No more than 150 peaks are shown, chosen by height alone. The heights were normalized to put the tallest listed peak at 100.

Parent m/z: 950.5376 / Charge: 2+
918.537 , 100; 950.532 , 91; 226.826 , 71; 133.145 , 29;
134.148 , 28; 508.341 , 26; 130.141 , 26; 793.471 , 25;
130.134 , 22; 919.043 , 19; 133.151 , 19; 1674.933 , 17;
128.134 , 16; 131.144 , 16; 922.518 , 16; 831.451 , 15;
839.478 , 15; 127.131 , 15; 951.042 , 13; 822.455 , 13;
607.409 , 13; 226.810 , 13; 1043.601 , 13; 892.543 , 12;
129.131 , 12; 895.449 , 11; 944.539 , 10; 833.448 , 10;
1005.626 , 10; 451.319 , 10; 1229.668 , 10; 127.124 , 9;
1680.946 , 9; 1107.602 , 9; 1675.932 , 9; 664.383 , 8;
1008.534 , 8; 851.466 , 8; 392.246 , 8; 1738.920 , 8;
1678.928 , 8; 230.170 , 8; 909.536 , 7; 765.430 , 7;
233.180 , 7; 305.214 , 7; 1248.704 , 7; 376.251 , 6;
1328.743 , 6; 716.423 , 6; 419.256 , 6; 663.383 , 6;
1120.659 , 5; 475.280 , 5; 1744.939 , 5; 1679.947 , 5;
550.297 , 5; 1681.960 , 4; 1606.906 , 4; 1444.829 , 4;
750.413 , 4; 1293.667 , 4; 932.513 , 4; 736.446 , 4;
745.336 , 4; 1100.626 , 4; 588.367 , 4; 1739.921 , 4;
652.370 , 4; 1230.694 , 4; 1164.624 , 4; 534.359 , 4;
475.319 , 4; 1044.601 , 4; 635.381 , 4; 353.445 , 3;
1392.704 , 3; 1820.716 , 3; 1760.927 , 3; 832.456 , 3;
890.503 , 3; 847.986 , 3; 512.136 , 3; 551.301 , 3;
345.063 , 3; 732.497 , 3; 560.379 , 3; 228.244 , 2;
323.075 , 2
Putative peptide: (tmtpro)-SM(ox)IQDLVGEVGK(tmtpro)
Confidence: 99%
Molecular formula: C70[13C]14H144N16[15N]4O26S
Organism: Bdellovibrio bacteriovorus
Measured neutral mass: 1899.061 Da
Residues whose order the peaks leave open: M2-I3
Matched peaks:
451.319 y1
508.341 y2
607.409 y3
736.446 y4
793.471 y5
892.543 y6
1005.626 y7
1120.659 y8
1248.704 y9
392.246 b1
652.370 b3
895.449 b5
1008.534 b6
1107.602 b7
1164.624 b8
1293.667 b9
1230.694 y9-H2O
1444.829 y11-CH4SO
475.280 b2-CH4SO
588.367 b3-CH4SO
716.423 b4-CH4SO
831.451 b5-CH4SO
944.539 b6-CH4SO
1043.601 b7-CH4SO
1100.626 b8-CH4SO
1229.668 b9-CH4SO
1328.743 b10-CH4SO
918.537 parent-CH4SO(2+)
950.532 parent(2+)
305.214 tag ion
127.124 reporter ion
127.131 reporter ion
128.134 reporter ion
129.131 reporter ion
130.134 reporter ion
130.141 reporter ion
131.144 reporter ion
133.145 reporter ion
133.151 reporter ion
134.148 reporter ion
832.456 b5-CH4SO M+1
919.043 parent-CH4SO(2+) M+1
951.042 parent(2+) M+1
1044.601 b7-CH4SO M+1

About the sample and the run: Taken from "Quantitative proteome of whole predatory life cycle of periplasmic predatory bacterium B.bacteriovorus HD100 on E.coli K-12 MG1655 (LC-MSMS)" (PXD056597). Sample origin: Bdellovibrio bacteriovorus HD100. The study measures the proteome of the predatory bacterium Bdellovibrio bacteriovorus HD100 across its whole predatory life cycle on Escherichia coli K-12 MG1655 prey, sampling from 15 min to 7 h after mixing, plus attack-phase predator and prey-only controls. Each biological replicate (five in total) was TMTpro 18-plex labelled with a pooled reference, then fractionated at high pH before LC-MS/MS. The sample: strain: HD100 and K-12 MG1655; material: cell pellet; genotype: wild type; medium: Ca/HEPES buffer. Enzyme: trypsin. MS used: Orbitrap Fusion Lumos.